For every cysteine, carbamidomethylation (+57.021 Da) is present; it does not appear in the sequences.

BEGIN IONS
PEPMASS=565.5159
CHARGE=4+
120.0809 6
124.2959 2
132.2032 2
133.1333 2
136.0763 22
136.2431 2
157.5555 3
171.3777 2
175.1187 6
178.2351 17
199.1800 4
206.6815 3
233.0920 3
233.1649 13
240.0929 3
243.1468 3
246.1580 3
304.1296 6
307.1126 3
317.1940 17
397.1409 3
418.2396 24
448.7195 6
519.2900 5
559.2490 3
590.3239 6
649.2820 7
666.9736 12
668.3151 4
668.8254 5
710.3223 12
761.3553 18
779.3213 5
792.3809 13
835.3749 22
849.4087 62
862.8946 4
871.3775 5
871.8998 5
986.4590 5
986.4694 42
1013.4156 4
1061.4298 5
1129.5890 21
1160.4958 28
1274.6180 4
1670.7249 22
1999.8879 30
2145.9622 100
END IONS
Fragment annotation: y19 at 2145.9622; y9 at 849.4087; y10 at 986.4694; y4 at 418.2396; immonium Y at 136.0763; b14^2 at 835.3749; b6 at 761.3553; y3 at 317.1940; a2 at 233.1649; y8 at 792.3809; y18^3 at 666.9736; immonium F at 120.0809; y6 at 590.3239; y1 at 175.1187; y5 at 519.2900; y13^2 at 668.3151; y2 at 246.1580; b2-H2O at 243.1468
Sequence: IFDRNDYYSVHGSDATTAAR, 0.99
Share of listed intensity explained: 62%

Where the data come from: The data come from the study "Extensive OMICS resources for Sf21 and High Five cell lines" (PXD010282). Species in the dataset: Spodoptera frugiperda and Trichoplusia ni. The sample: strain: High Five; material: cells; extract: tryptic peptides, high pH reversed-phase prefractionated; method: MaxQuant Andromeda peak list, HCD FTMS. The peptides come from proteins digested with trypsin. Charge deconvolution was applied to those fragments whose charge was readable.